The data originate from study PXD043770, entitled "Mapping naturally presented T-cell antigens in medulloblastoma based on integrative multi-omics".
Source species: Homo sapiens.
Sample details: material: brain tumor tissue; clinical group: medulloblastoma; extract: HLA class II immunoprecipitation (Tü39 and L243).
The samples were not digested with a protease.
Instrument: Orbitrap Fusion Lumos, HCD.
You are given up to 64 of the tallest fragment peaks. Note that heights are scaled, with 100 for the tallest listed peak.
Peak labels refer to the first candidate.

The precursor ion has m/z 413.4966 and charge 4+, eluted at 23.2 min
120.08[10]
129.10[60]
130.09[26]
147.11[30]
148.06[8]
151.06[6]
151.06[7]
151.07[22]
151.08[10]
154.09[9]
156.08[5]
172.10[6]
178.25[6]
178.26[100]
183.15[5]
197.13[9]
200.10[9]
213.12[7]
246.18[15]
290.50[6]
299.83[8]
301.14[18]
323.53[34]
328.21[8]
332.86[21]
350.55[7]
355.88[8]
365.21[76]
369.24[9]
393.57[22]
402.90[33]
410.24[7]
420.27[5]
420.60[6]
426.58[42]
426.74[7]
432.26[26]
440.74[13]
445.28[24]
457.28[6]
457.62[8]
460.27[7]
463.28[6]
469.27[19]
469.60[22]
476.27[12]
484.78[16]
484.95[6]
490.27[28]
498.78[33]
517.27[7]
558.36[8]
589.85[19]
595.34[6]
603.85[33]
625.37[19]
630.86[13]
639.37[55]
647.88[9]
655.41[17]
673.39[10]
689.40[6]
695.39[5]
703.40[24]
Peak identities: 129.10 y1-H2O, 130.09 y1-NH3, 147.11 y1, 197.13 internal-VP, 200.10 internal-AQ, 246.18 y2, 299.83 b7^3, 328.21 y6^2, 332.86 b8^3, 365.21 b9^3, 402.90 b10^3, 410.24 internal-PIAQ, 426.58 b11^3, 432.26 b3-H2O, 440.74 b7-NH3^2, 445.28 y4, 469.27 b12^3, 469.60 b12^3 13C, 498.78 b8^2, 558.36 y5, 595.34 b10-NH3^2, 603.85 b10^2, 630.86 b11-NH3^2, 639.37 b11^2, 655.41 y6, 703.40 b12^2
Possible identities:
1. RRHGRAYVPIAQVK 99%
Mods: none
Monoisotopic mass: 1649.9590 Da
Explained intensity: 57%
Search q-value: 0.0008
From protein: Transmembrane glycoprotein NMB (GPNMB, Q14956)
Organism: Homo sapiens
Observed mass: 1649.957 Da
Order not fixed by the main ion series: R1-Y7